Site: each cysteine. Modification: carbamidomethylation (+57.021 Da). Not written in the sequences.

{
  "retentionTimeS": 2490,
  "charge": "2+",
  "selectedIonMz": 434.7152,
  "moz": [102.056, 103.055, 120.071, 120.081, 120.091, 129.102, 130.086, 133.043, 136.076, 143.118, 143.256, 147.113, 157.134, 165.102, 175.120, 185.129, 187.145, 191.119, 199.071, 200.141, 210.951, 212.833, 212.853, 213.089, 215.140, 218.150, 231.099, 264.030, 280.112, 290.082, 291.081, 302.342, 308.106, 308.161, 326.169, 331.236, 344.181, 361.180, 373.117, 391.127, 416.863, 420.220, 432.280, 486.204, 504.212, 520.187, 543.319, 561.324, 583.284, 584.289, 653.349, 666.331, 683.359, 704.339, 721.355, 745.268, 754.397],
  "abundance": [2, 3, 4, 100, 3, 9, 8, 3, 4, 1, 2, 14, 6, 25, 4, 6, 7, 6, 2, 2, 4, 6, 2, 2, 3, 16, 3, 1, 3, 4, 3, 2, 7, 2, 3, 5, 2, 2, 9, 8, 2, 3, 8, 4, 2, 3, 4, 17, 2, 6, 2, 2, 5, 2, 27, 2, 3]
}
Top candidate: FCETIAK
Assignment confidence: 99%
Modified residues: only the fixed ones
Chemical formula: C38H61N9O12S
Monoisotopic mass: 867.4160 Da
Error: -0.2 ppm
Bond coverage: 6 of 6
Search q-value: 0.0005
Source protein: ATP-dependent RNA helicase SUV3, mitochondrial (SUV3, P32580)
Taxon: Saccharomyces cerevisiae
Fragment ions:
* 147.113 = y1
* 218.150 = y2
* 331.236 = y3
* 432.280 = y4
* 561.324 = y5
* 721.355 = y6
* 361.180 = y6^2
* 308.106 = b2
* 129.102 = y1-H2O
* 130.086 = y1-NH3
* 200.141 = y2-H2O
* 543.319 = y5-H2O
* 520.187 = b4-H2O
* 280.112 = a2
* 157.134 = int IA-CO
* 185.129 = int IA
* 187.145 = int TI-CO
* 213.089 = int ET-H2O
* 215.140 = int TI
* 231.099 = int ET
* 290.082 = int CE
* 326.169 = int ETI-H2O
* 344.181 = int ETI
* 373.117 = int CET-H2O
* 391.127 = int CET
* 504.212 = int CETI
* 102.056 = immonium E
* 120.081 = immonium F
* 133.043 = immonium C(cam)

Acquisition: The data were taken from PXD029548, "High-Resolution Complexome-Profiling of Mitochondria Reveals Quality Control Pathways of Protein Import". Species sampled: Saccharomyces cerevisiae. The digest was prepared with trypsin. The measurements were made on Orbitrap Exploris 480.